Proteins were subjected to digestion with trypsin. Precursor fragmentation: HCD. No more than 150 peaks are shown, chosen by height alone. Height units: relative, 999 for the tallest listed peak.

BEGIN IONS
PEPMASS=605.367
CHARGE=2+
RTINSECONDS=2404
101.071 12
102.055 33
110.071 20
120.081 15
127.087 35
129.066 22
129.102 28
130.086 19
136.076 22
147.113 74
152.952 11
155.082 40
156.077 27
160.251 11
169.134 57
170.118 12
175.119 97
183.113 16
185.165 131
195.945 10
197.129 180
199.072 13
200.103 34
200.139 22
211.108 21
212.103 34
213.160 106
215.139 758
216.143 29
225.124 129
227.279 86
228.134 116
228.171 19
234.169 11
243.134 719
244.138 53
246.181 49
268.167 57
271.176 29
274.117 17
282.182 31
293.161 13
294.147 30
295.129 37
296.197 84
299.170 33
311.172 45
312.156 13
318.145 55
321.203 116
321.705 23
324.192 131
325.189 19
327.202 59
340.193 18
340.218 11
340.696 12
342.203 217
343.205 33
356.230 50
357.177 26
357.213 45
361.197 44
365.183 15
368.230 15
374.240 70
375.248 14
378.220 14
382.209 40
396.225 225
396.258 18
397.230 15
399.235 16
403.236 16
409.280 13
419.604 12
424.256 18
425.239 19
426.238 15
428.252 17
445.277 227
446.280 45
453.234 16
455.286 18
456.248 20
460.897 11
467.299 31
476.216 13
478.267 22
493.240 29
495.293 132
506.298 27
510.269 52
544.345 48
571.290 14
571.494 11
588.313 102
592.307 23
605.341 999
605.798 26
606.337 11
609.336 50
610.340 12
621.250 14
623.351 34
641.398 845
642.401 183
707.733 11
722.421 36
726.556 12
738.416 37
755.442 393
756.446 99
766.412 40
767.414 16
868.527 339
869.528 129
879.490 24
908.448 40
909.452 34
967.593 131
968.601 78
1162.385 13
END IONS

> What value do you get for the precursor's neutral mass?
Take the m/z, subtract 1.00728, multiply what remains by 2, and you get 1208.719 Da.

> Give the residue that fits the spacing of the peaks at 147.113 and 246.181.
Measured gap 99.068 versus residue mass 99.068: a match to valine (V).

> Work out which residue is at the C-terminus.
The residue is lysine (K).

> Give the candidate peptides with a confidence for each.
ELVLNPVAQVK
Assignment confidence: firm

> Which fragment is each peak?
imm Q 101.071
a1 102.055
y1-18 129.102
y1-17 130.086
y1 147.113
internal PV-28 169.134
internal LV-28 185.165
internal PV 197.129
internal AQ 200.103
internal LN-28 200.139
internal NP 212.103
internal LV 213.160
a2 215.139
a2 iso1 216.143
b2-18 225.124
internal LN 228.134
y2-18 228.171
b2 243.134
b2 iso1 244.138
y2 246.181
internal PVA 268.167
internal VAQ 299.170
internal NPV 311.172
y6^2 321.203
y6^2 iso1 321.705
b3-18 324.192
internal LNP 325.189
internal VLN 327.202
b3 342.203
b3 iso1 343.205
y3-18 356.230
y3-17 357.213
y3 374.240
internal NPVA 382.209
internal PVAQ 396.225
internal PVAQ iso1 397.230
internal VLNP 424.256
y4-17 428.252
y4 445.277
y4 iso1 446.280
b4 455.286
internal PVAQV 495.293
y5 544.345
y6 641.398
y6 iso1 642.401
y7-17 738.416
y7 755.442
y7 iso1 756.446
y8 868.527
y8 iso1 869.528
y9 967.593
y9 iso1 968.601